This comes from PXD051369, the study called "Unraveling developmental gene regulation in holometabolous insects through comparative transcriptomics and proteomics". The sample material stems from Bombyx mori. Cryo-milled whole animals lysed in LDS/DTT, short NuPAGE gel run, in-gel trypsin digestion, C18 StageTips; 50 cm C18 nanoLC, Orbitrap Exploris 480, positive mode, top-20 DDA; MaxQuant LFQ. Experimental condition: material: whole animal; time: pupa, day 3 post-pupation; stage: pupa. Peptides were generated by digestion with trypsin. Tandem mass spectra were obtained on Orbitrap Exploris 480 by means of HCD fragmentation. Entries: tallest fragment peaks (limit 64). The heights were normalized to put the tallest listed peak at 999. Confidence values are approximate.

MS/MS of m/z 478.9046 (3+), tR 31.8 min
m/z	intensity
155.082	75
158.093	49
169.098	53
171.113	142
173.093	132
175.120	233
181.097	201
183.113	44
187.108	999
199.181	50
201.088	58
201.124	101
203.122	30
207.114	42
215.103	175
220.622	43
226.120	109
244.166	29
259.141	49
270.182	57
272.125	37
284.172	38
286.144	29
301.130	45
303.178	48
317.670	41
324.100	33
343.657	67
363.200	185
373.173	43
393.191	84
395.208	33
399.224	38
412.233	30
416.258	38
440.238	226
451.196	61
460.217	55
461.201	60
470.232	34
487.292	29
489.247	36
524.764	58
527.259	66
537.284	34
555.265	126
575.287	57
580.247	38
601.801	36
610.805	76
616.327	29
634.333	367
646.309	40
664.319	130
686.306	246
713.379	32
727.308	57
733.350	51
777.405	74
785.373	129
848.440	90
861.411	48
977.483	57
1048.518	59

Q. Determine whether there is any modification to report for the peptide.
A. None.

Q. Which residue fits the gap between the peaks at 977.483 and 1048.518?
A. The gap comes to 71.035. The residue that fits is alanine (A), residue mass 71.037.

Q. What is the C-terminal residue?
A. K (lysine).

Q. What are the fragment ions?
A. y2 at 284.172; y3 at 412.233; y4 at 527.259; y5 at 664.319; y6 at 777.405; y7 at 848.440; y8 at 977.483; y8++ at 489.247; y9 at 1048.518; y9++ at 524.764; y10++ at 575.287; y11++ at 610.805; b2 at 215.103; b3 at 286.144; y3-NH3 at 395.208; y5-H2O at 646.309; y11-H2O++ at 601.801; a2 at 187.108; internal-AEA at 272.125; internal-ATAE at 373.173

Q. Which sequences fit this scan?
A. DVATAEALHDQHK
Conf.: 0.99
Alternative assignments: n/a

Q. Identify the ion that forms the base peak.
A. m/z 187.108 is identified as a2, representing the first 2 residues (DV), charge 1+, minus CO.

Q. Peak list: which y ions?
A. y2, y3, y4, y5, y6, y7, y8, y9, y10 and y11.